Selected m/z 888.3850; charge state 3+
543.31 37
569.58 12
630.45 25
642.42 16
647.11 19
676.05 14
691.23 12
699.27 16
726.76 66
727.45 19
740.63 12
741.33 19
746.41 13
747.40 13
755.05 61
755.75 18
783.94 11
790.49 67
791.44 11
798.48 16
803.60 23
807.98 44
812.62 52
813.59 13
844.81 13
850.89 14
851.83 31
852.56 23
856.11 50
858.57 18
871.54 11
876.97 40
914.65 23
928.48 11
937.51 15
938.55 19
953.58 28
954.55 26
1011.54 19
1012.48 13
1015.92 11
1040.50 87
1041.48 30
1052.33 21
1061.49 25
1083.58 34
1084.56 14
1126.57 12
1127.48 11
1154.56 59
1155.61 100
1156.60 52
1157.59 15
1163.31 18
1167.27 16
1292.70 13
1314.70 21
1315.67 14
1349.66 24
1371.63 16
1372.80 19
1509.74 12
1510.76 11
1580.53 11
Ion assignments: 543.31: y5, 630.45: y6, 642.42: b6, 647.11: y11(2+), 699.27: b7, 726.76: y20(3+), 755.05: b15(2+), 790.49: y7, 791.44: y7 M+1, 803.60: b16-H2O(2+), 807.98: y23(3+), 812.62: b16(2+), 856.11: b17(2+), 928.48: b18-H2O(2+), 937.51: b18(2+), 953.58: y8, 1011.54: y19(2+), 1040.50: y9, 1041.48: y9 M+1, 1083.58: b11, 1084.56: b11 M+1, 1154.56: b12, 1155.61: y10, 1156.60: y10 M+1, 1292.70: y11, 1314.70: b13, 1315.67: b13 M+1, 1349.66: y12, 1371.63: b14, 1509.74: y13, 1510.76: y13 M+1
Proposed sequence: (+42.01)-AEAGDRGGQQAAC(+57.02)GHDSYC(+57.02)SPLASR (99%)
Elemental formula: C105H163N37O41S2; Intensity explained: 65%; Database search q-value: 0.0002; Source protein: Adenylosuccinate lyase (ADSL, A0A8I3P3A3); Protein positions: 2-26

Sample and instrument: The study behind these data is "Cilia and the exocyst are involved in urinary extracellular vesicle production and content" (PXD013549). Species of origin: Canis lupus familiaris. Recorded for this sample: strain: MDCK; material: extracellular vesicles from conditioned medium; medium: MEM with 5% exosome-depleted FBS; extract: ultracentrifugation pellet, tryptic digest. Proteins were cut into peptides with trypsin. Acquisition instrument: LTQ Orbitrap Elite. Fragment masses are of low resolution, good to about 0.5 m/z.